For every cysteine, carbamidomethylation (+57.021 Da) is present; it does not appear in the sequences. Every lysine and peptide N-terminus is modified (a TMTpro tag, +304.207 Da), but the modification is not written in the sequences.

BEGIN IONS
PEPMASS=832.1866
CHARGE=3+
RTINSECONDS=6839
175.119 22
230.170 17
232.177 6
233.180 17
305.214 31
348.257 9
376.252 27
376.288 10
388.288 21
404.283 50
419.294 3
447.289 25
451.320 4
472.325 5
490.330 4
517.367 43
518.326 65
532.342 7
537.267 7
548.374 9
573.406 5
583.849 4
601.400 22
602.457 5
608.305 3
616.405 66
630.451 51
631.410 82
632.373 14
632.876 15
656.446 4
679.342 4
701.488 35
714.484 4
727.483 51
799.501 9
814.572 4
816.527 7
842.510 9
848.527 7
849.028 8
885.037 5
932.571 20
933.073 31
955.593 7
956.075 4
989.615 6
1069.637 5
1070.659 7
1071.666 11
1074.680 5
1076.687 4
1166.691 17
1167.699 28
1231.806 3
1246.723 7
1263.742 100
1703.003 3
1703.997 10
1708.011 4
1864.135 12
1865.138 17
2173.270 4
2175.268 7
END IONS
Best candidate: AAALPAKPPNLDAALALLR [firm, 99%]
Modified residues: only the fixed ones | Calculated mass: 2493.5292 Da | Precursor mass error: +3.5 ppm | Backbone bonds with an ion: 14 of 18 | Source protein: Protein FAM89A (FAM89A, Q96GI7) | Observed mass: 2493.538 Da
What each peak is: 175.119 -> y1, 305.214 -> intact tag, 348.257 -> a1, 376.252 -> b1, 419.294 -> a2, 447.289 -> b2, 472.325 -> y4, 490.330 -> a3, 518.326 -> b3, 537.267 -> internal PPNLD, 583.849 -> y11 2+, 601.400 -> internal PAK, 608.305 -> internal PPNLDA, 616.405 -> b7 2+, 631.410 -> b4, 632.373 -> y12 2+, 632.876 -> y12 2+ isotope, 656.446 -> y6, 714.484 -> internal LPAK, 727.483 -> y7, 799.501 -> b6, 842.510 -> y8, 848.527 -> y13 2+, 849.028 -> y13 2+ isotope, 932.571 -> y15 2+, 933.073 -> y15 2+ isotope, 955.593 -> y9, 1069.637 -> y10, 1166.691 -> y11, 1231.806 -> b7, 1246.723 -> y12-NH3, 1263.742 -> y12, 1864.135 -> y15, 1865.138 -> y15 isotope

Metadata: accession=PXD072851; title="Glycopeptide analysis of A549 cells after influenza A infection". Conditions of this sample: organism: Homo sapiens; influenza A virus; strain: A549; material: cells; fraction: F13. The proteins had been digested by trypsin. Method used for fragmentation: HCD.